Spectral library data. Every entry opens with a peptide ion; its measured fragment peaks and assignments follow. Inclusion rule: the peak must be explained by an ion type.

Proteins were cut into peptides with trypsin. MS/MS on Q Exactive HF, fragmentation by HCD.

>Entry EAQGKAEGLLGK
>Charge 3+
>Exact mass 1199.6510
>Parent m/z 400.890
         M/Z       I(rel)          Ion
--------------------------------------
     101.071           20   Q immonium
     102.055           16           a1
     129.102          100       y1-H2O
     130.086           19       y1-NH3
     147.112           18           y1
     183.077           42       b2-H2O
     186.124           36       y2-H2O
     204.134           60           y2
     311.134           20       b3-H2O
     317.218           38           y3
     436.762           33         y9^2
     487.321           39           y5
     491.785           23    y10-H2O^2
     492.278           58    y10-NH3^2
     616.367           18           y6
     687.402           34           y7
ID confidence: 99%

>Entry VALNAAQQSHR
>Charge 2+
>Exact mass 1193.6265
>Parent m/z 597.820
         M/Z       I(rel)          Ion
--------------------------------------
     143.118           24           a2
     171.113          100           b2
     175.119           49           y1
     186.087           16  NA internal
     228.134           16  LN internal
     312.177           24           y2
     399.204           18           y3
     456.225           14         y8^2
     504.252           13     y9-NH3^2
     512.765           51         y9^2
     527.266           19           y4
     589.302           18      p-NH3^2
     637.316           44       y5-H2O
     655.323           62           y5
     726.369           87           y6
     797.398           93           y7
     911.443           86           y8
    1024.532           23           y9
ID confidence: 99%

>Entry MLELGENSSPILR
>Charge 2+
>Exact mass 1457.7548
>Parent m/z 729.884
         M/Z       I(rel)          Ion
--------------------------------------
     104.053           13   M immonium
     175.119           14           y1
     215.139            5 LE-CO internal
     217.137           82           a2
     243.133           19  LE internal
     245.132           60           b2
     288.203            5           y2
     356.215            6 LEL internal
     374.174           72           b3
     487.258            5           b4
     498.342           28           y4
     585.378           18           y5
     672.411           19           y6
     786.447           31           y7
     915.490           15           y8
     972.513          100           y9
    1085.596           50          y10
    1214.644           24          y11
ID confidence: 99%

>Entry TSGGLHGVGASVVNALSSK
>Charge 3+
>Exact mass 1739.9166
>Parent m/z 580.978
         M/Z       I(rel)          Ion
--------------------------------------
     110.071            8   H immonium
     129.102           26       y1-H2O
     147.112           13           y1
     157.061            8 SS-H2O internal
     161.092           41         y3^2
     175.072            8  SS internal
     189.086           27           b2
     234.144            8           y2
     321.176           42           y3
     434.260           20           y4
     453.725            8    b11-H2O^2
     462.733            8        b11^2
     505.295           30           y5
     619.339           92           y6
     709.365           16           b8
     718.410          100           y7
     776.932           28        y17^2
     817.472           23           y8
     820.439           15        y18^2
     837.416           14          b10
     904.502           21           y9
     906.444           34      b11-H2O
     924.455           38          b11
    1005.500           22      b12-H2O
    1023.519           19          b12
    1032.565           15          y11
ID confidence: 99%